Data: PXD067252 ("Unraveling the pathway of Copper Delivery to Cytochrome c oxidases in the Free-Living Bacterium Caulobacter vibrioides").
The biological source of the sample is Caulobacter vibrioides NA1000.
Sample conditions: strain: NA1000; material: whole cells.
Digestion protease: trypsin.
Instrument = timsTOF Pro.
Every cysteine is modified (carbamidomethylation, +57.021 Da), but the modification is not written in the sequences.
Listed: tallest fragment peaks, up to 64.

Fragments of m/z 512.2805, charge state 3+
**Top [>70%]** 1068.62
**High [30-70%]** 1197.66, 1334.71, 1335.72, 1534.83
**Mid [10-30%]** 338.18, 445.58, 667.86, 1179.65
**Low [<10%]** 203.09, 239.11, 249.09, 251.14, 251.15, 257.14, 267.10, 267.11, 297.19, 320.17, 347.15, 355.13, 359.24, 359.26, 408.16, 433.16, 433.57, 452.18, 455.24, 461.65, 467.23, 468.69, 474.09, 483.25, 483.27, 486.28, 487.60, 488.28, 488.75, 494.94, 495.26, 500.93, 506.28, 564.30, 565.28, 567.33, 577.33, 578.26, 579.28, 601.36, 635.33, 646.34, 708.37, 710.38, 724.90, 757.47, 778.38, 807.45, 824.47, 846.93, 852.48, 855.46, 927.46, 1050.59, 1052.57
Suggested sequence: SLHEPVDRLELAR
Confidence: 0.99
Not ruled out: none found
Modifications: none; Elemental formula: C66H111N21O21; Theoretical neutral mass: 1533.8263 Da; Matched intensity: 86%; Source protein: Two-component response regulator petR (CCNA_03026, A0A0H3CC56); Residues: 177-189; Taxon: Caulobacter vibrioides
Fragment ions:
1068.62: y9
1335.72: y11 M+1
1197.66: y10
1334.71: y11
1534.83: parent
667.86: y11^2+
445.58: y11^3+
1179.65: y10-H2O
338.18: b3
757.47: y6
488.28: y4
1050.59: y9-H2O
359.24: y3
486.28: y8^2+
483.27: y12^3+
710.38: internal PVDRLE
855.46: y7-NH3
467.23: b4
320.17: b3-H2O
601.36: y5
251.15: internal LH
778.38: b7
267.11: internal HE
239.11: internal HE-CO
506.28: parent-H2O^3+